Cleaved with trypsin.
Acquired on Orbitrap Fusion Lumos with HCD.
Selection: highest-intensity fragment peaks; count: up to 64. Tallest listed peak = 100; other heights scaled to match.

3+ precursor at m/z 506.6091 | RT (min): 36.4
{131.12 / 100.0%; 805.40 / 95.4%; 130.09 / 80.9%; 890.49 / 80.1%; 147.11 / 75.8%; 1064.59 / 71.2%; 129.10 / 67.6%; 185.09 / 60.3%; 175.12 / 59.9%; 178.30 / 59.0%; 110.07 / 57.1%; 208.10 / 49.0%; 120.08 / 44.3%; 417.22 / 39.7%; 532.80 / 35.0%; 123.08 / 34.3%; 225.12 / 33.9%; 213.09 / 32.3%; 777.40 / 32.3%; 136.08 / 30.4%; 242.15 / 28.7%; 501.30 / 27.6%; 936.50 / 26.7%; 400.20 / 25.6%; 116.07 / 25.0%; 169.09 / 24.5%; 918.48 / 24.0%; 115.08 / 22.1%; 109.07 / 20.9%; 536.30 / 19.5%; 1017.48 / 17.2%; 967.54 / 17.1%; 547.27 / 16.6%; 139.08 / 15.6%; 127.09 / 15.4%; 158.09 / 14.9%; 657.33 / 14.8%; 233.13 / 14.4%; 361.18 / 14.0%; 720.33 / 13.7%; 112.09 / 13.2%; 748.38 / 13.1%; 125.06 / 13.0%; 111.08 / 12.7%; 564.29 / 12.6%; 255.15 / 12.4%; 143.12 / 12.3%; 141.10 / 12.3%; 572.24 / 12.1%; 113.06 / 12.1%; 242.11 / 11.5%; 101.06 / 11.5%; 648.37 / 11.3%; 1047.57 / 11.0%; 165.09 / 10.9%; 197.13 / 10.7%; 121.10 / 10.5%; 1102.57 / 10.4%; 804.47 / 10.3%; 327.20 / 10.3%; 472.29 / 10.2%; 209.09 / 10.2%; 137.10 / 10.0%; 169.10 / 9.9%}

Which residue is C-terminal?
K = lysine.

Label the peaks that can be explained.
147.11 = y1, 501.30 = y5, 648.37 = y6, 804.47 = y7, 967.54 = y8, 1064.59 = y9, 532.80 = y9++, 242.15 = b2, 129.10 = y1-H2O, 130.09 = y1-NH3, 1047.57 = y9-NH3, 225.12 = b2-NH3, 242.11 = internal-PSG, 417.22 = internal-PYR, 564.29 = internal-PYRF, 748.38 = internal-PYRFPS, 112.09 = imm(R-NH3), 120.08 = imm(F), 136.08 = imm(Y)

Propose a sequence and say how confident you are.
LQPDPYRFPSGIK (99%)

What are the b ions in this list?
b2.

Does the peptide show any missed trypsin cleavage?
Total missed: 1 (after R7).

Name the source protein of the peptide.
Alpha-galactosidase (O3P69_007808, A0AAW0SGY2), residues 109 to 121.

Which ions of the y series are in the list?
y1, y5, y6, y7, y8 and y9.